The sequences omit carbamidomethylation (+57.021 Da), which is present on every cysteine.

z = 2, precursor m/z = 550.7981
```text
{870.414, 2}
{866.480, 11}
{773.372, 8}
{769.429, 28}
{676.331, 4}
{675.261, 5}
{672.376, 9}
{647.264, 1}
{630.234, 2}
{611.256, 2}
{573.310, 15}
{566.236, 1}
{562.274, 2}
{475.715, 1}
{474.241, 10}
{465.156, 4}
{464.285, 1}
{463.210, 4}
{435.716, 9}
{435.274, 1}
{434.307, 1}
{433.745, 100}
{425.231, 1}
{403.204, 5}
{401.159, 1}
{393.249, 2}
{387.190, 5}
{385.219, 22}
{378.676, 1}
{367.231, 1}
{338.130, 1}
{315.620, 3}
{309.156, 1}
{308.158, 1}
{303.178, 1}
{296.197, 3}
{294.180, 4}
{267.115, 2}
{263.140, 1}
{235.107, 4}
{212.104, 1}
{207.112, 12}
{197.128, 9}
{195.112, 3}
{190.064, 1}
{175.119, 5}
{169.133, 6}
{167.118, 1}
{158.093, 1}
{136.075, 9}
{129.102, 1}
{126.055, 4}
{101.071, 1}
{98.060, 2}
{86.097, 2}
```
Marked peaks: 433.75 (y9++), 769.43 (y8), 385.22 (y8++), 573.31 (y6), 207.11 (a2), 866.48 (y9), 474.24 (y5), 197.13 (internal PV), 136.08 (Imm-Y), 672.38 (y7), 169.13 (internal PV-CO), 403.20 (y4), 175.12 (y1), 235.11 (b2), 294.18 (internal PPV), 195.11 (internal PP), 296.20 (internal PVV), 393.25 (internal PPVV), 464.29 (internal PPVVA), 425.23 (y9-NH3++), 167.12 (internal PP-CO), 158.09 (y1-NH3), 367.23 (internal PVVA)
Peptide matches:
  AYPPVVAGGNR	0.99
Modifications: none
Precursor error: +3.8 ppm
Neutral mass: 1099.582 Da
Cleavage: one end was not made by the enzyme

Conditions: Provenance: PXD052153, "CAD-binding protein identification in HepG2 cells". Sample species: Homo sapiens. Conditions of this sample: strain: HepG2; material: cell lysate; genotype: stable expression of FLAG-tagged CAD; treatment: pull-down with bait FLAG-CAD; extract: anti-FLAG M2 affinity purification, on-bead tryptic digest. Protein digestion was performed with trypsin. Instrument: Q Exactive, HCD.